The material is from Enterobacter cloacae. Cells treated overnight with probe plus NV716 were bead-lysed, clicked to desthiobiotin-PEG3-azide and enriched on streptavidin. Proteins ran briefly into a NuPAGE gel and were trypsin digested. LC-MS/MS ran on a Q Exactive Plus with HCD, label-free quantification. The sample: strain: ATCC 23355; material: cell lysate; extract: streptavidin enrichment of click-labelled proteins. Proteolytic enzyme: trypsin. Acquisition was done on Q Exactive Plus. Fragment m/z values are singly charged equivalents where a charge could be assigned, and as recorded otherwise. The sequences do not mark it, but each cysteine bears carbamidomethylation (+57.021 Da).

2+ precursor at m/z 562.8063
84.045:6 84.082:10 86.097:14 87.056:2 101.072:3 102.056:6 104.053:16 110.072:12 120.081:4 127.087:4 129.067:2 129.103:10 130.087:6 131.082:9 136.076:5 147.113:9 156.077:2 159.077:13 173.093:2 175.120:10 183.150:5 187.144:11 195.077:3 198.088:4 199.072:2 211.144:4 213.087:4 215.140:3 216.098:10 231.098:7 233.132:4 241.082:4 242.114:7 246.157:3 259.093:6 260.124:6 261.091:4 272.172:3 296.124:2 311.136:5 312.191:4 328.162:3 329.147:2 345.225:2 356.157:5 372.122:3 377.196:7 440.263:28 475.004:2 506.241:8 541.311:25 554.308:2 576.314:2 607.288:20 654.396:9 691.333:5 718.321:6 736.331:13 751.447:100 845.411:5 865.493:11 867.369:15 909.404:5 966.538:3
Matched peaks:
751.447	y7
440.263	y4
541.311	y5
86.097	L/I immonium
159.077	b2
187.144	int(IT-CO)
865.493	y8
175.120	y1
216.098	int(TN)
654.396	y6
131.082	a2
242.114	b3-H2O
260.124	b3
183.150	int(PI-CO)
356.157	b4-H2O
211.144	int(PI)
198.088	int(TN-H2O)
312.191	int(PIT)
272.172	y2
215.140	int(IT)
966.538	y9
173.093	int(AT)
87.056	N immonium
Best match: SATNPITPAPR
Estimated confidence: 99%
Formula: C48H81N15O16 | Theoretical neutral mass: 1123.5986 Da | Mass error: -0.5 ppm | Explained intensity: 55% | Bonds covered: 8 of 10 | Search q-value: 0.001 | Residues the ladder does not order: S1-A2, P8-A9